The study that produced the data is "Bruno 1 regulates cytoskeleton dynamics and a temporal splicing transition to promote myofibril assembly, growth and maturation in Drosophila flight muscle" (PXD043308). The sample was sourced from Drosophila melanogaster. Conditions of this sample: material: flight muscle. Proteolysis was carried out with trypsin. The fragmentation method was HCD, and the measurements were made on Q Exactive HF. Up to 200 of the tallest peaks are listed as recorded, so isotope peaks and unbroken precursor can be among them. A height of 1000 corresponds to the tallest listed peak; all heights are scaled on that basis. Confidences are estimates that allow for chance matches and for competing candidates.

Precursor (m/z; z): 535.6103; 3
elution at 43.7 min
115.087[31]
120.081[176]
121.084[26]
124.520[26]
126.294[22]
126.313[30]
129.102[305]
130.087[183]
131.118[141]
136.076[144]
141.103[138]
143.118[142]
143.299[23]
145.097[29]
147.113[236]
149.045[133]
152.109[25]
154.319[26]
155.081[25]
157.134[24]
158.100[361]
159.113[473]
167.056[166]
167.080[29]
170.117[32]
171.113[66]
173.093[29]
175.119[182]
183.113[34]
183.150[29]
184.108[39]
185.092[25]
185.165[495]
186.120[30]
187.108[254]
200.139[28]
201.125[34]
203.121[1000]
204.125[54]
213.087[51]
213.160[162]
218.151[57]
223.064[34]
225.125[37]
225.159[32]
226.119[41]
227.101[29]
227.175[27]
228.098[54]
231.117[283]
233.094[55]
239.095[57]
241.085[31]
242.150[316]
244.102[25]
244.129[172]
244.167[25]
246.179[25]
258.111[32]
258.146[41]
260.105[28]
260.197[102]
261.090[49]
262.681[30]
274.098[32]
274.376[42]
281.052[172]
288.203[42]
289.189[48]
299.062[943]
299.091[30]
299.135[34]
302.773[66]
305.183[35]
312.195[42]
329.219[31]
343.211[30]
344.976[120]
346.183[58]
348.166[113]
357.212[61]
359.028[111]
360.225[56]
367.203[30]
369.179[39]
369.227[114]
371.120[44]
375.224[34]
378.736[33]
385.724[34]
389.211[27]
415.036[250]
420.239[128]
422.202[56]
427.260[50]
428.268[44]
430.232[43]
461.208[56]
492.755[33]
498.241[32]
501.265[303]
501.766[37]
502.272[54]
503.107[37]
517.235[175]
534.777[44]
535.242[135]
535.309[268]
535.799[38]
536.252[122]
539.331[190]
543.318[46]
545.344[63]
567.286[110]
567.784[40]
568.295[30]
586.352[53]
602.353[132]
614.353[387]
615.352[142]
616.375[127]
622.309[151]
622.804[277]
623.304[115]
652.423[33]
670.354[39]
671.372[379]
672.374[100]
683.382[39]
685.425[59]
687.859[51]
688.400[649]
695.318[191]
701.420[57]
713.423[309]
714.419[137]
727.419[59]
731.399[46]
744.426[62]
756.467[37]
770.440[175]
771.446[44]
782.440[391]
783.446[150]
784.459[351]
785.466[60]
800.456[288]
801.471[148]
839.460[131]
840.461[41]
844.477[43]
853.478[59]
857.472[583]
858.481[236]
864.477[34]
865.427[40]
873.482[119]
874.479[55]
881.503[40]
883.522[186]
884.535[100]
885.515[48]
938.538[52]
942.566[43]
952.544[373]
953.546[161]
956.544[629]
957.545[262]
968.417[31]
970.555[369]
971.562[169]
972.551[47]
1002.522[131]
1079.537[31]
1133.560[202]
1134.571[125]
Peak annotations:
ion	m/z
y1-H2O	129.10
y1-NH3	130.09
y3++	145.10
y1	147.11
y2-H2O	200.14
y2-NH3	201.13
a2	203.12
a2 isotope	204.13
y2	218.15
b2	231.12
y3	289.19
y4	360.23
y9-H2O++	492.76
y5	545.34
y10++	567.29
y10++ isotope	567.78
y6	616.38
y11-H2O++	622.31
y11-NH3++	622.80
y11-NH3++ isotope	623.30
y12++	687.86
y7-NH3	727.42
y8	873.48
y8 isotope	874.48
y9	1002.52
y10	1133.56
y10 isotope	1134.57
Peptide matches:
1. MVLQMEEQAK[Carbamidomethyl]AAAK, 90%
Modifications: carbamidomethylation on K10 | Molecular formula: C67H117N19O22S2 | Monoisotopic mass: 1603.8062 Da | Cleavages seen: 10 of 13 | Observed mass: 1603.809 Da